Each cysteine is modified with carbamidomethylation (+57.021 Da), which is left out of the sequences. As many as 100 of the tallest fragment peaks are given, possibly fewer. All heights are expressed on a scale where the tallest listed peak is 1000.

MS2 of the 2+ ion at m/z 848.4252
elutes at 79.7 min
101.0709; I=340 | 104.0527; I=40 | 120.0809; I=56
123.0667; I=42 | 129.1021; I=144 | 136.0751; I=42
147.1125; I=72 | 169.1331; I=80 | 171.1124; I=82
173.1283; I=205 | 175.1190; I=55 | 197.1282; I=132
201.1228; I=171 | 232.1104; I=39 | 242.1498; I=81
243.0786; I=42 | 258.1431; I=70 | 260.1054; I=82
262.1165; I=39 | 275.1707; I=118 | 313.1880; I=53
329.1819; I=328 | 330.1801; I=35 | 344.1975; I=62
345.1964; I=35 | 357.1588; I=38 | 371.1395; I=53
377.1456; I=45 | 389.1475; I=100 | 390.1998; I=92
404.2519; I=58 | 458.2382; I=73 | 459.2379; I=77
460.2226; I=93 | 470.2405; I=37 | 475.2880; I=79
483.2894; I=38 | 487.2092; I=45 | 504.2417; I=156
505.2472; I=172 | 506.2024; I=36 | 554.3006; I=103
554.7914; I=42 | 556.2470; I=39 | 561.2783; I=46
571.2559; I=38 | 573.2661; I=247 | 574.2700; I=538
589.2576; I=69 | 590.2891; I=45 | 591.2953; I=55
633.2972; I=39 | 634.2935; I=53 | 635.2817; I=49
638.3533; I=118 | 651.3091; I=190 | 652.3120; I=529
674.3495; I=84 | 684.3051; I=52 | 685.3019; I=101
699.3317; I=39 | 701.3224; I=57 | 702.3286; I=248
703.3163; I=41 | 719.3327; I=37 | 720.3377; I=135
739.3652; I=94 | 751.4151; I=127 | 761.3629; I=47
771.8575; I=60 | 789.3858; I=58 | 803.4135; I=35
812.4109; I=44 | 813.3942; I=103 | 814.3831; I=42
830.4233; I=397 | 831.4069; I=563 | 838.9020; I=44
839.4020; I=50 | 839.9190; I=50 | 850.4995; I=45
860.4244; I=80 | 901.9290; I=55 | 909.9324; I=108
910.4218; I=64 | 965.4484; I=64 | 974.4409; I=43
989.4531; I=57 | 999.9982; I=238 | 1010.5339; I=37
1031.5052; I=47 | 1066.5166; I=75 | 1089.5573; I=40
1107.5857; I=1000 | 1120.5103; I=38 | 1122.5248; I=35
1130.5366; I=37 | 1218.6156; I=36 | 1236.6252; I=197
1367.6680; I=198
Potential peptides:
#1 SLQMEPCVLYAGTVK (99%)
Chemical formula: C74H122N18O23S2
Calculated mass: 1694.8372 Da
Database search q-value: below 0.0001
Precursor neutral mass: 1694.836 Da
Residues the ladder does not order: S1-L2, V8-L9, G12-V14
Fragment assignments: Imm-Q 101.0709, Imm-M 104.0527, y1-H2O 129.1021, Imm-Y 136.0751, y1 147.1125, a2 173.1283, b2 201.1228, internal GTV 258.1431, b3 329.1819, internal PCV 357.1588, internal QME-H2O 371.1395, internal QME 389.1475, y4 404.2519, b4 460.2226, internal PCVL 470.2405, y5 475.2880, y10++ 554.3006, b5-H2O 571.2559, b5 589.2576, y6 638.3533, y13-H2O++ 739.3652, parent-NH3++ 839.9190, y8 850.4995, y9 1010.5339, y10 1107.5857, y11-H2O 1218.6156, y11 1236.6252, y12 1367.6680

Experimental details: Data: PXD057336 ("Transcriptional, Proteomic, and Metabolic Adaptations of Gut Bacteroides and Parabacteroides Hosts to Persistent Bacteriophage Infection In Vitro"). Enzyme used for proteolysis: trypsin. Acquired on Orbitrap Exploris 480 with HCD.